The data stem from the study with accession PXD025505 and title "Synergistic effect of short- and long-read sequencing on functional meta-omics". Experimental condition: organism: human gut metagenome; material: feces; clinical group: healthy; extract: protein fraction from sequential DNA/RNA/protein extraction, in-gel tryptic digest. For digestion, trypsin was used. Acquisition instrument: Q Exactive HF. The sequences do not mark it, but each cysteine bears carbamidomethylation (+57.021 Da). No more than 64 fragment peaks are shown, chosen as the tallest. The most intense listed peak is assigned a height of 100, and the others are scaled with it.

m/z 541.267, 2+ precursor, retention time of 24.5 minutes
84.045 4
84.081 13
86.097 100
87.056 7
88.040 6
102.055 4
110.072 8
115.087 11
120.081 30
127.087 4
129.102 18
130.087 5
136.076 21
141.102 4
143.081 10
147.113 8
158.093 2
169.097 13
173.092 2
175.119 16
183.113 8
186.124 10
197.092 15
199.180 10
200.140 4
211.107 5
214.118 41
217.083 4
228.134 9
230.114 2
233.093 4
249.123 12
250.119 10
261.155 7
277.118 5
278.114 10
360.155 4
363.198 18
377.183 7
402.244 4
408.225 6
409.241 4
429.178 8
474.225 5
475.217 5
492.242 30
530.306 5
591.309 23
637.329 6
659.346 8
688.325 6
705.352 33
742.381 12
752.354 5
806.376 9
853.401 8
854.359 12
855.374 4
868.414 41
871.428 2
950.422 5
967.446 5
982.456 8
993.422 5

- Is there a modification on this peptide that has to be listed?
  No reportable modification.

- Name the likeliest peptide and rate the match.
  VNYNVESTR - 99%

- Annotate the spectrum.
  84.045 is immonium E-H2O, 87.056 is immonium N, 102.055 is immonium E, 136.076 is immonium Y, 158.093 is y1-NH3, 175.119 is y1, 186.124 is a2, 197.092 is b2-NH3, 214.118 is b2, 217.083 is ES internal, 250.119 is NY-CO internal, 278.114 is NY internal, 360.155 is b3-NH3, 363.198 is y3, 377.183 is b3, 474.225 is y4-H2O, 475.217 is y4-NH3, 492.242 is y4, 591.309 is y5, 688.325 is y6-NH3, 705.352 is y6, 806.376 is b7, 868.414 is y7, 982.456 is y8

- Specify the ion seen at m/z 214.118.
  Peak m/z 214.118 -> b2: the first 2 residues (VN), charge 1+.

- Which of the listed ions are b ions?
  b2, b3 and b7.

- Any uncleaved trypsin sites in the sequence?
  None.